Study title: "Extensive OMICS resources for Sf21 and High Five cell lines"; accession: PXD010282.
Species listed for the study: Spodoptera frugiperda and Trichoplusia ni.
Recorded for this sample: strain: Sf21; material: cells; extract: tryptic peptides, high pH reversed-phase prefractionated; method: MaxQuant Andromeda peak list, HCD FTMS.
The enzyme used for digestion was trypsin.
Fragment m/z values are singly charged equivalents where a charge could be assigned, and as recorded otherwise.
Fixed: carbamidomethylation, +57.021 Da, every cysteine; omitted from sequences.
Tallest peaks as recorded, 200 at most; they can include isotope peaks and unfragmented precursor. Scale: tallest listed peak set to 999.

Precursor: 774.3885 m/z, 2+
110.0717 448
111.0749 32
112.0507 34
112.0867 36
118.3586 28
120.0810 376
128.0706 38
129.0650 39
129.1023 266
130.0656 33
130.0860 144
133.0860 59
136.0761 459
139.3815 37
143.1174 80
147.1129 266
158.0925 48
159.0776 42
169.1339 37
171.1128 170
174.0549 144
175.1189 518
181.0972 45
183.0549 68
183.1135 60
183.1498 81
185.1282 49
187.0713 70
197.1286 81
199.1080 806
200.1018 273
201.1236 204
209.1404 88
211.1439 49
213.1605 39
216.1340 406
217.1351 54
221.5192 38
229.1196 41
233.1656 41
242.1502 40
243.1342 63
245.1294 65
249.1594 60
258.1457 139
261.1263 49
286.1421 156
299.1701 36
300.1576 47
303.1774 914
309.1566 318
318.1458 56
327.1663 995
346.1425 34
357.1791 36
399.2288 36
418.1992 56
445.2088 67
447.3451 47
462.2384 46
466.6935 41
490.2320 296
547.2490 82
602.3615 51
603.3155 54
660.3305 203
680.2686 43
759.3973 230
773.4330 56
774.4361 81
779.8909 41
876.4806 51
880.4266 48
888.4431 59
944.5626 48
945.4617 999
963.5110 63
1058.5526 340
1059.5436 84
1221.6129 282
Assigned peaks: immonium R-NH3 = 112.09, b1 = 128.07, immonium Y = 136.08, y1-NH3 = 158.09, int. GE-CO = 159.08, a2 = 171.11, y1 = 175.12, b2-H2O = 181.10, int. GE = 187.07, b2 = 199.11, int. AQ = 200.10, int. EV-CO = 201.12, int. VL = 213.16, int. EV = 229.12, int. LE = 243.13, int. GEV = 286.14, a3 = 299.17, int. LGE = 300.16, y2 = 303.18, b3-H2O = 309.16, b3 = 327.17, y3 = 418.20, a4 = 462.24, b4 = 490.23, y4 = 547.25, b5 = 603.32, b6 = 660.33, y6 = 759.40, b8 = 888.44, y8 = 945.46, y9 = 1058.55, y10 = 1221.61
Top candidate: [Formyl]-VAQYLGEVLEDQR - 85%
Modifications: formylation on the N-terminus
Calculated mass: 1546.7627 Da
Bonds covered: 12 of 12
Measured neutral mass: 1546.762 Da